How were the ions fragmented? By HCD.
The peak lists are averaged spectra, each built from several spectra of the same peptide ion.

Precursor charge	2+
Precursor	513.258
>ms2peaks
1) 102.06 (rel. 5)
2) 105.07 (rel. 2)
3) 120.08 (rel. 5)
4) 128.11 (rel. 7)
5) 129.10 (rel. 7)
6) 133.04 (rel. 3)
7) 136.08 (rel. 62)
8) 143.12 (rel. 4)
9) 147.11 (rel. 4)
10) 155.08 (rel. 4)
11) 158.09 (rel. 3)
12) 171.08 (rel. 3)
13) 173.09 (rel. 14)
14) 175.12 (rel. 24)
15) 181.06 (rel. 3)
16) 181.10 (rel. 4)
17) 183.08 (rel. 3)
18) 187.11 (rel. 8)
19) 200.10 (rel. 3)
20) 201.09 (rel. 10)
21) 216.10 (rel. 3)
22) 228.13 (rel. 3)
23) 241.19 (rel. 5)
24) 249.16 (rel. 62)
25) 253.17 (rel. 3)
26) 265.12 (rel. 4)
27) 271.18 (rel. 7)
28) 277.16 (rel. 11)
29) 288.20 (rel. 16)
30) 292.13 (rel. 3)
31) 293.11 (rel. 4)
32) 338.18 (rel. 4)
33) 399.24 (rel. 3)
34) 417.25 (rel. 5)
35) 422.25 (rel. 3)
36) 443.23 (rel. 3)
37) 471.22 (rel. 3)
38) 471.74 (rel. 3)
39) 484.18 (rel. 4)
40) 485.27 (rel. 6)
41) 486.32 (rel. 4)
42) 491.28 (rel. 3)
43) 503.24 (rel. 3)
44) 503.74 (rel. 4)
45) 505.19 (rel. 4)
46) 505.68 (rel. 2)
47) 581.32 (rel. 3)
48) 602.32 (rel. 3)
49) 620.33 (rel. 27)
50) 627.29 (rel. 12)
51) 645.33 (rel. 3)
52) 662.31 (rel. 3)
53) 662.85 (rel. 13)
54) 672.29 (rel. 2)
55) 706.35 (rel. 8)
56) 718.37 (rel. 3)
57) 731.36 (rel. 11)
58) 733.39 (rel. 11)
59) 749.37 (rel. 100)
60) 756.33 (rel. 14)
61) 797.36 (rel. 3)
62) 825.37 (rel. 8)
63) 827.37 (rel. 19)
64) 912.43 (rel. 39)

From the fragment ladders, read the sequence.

Neutral mass 1024.501 Da (precursor m/z 513.258, 2+).

The y-ion series, read from the C-terminus, with a start of 19.018 (water plus a proton):
y1 175.12: +156.10 = R
y2 288.20: +113.08 = L/I
y ion 620.33: +332.13 = an open gap
y ion 749.37: +129.04 = E
y ion 912.43: +163.06 = Y
Beyond the last y ion, up to the whole peptide (MH+): 113.08 = L/I

What the steps support is LYE[gap 332.13]LR; they leave the rest open. Read L as L or I.

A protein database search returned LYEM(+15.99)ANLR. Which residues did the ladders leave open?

M(+15.99)AN weighs 332.115, for the gap of 332.13.
Whole peptide: calculated 1024.501 Da, measured 1024.501.

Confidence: very strong
Annotated peaks: 102.06 immonium E, 136.08 immonium Y, 158.09 y1-NH3, 175.12 y1, 228.13 int NL, 249.16 a2, 265.12 int YE-CO, 271.18 y2-NH3, 277.16 b2, 288.20 y2, 293.11 int YE, 620.33 y5, 731.36 y6-H2O, 749.37 y6, 912.43 y7